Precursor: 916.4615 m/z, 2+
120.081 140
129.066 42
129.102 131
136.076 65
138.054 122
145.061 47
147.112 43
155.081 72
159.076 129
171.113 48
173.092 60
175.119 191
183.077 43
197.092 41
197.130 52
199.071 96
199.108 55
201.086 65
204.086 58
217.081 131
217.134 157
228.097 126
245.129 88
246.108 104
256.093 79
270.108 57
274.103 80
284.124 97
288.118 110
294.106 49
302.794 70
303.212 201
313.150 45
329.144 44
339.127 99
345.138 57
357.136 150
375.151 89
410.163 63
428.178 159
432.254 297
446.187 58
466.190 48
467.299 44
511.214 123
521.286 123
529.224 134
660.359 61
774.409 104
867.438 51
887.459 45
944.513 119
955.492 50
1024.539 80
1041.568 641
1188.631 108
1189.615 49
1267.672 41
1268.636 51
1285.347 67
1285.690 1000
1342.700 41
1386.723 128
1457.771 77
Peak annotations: {"175.119": "y1 +R", "303.212": "y2 +K", "432.254": "y3 +E", "660.359": "y5 +ID", "774.409": "y6 +N", "944.513": "y8 +GL", "1041.568": "y9 +P", "521.286": "y9++", "1188.631": "y10 +F", "1285.690": "y11 +P", "1386.723": "y12 +T", "1457.771": "y13 +A", "159.076": "b2 +TG", "246.108": "b3 +S", "375.151": "b4 +E", "446.187": "b5 +A", "1024.539": "y9-NH3", "1267.672": "y11-H2O", "228.097": "b3-H2O", "357.136": "b4-H2O", "428.178": "b5-H2O", "529.224": "b6-H2O", "145.061": "internal GS", "155.081": "internal PG", "171.113": "internal GL", "173.092": "internal AT", "183.077": "internal EA-H2O", "199.071": "internal SE-H2O", "199.108": "internal TP", "201.086": "internal EA", "217.081": "internal SE", "217.134": "internal PF-CO", "245.129": "internal PF", "256.093": "internal GSE-H2O", "270.108": "internal SEA-H2O", "274.103": "internal GSE", "288.118": "internal SEA", "345.138": "internal GSEA", "120.081": "immonium F"}
Shortlist:
#1 TGSEATPFPGLNIDEKR (0.99)
Intensity explained: 78% | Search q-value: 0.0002 | Termini: one end was not made by the enzyme

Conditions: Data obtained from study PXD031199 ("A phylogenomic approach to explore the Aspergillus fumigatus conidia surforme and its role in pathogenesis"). Experimental condition: material: conidial surface peptides (trypsin shaving); medium: potato dextrose agar. Digestion: trypsin. Spectra from Q Exactive HF.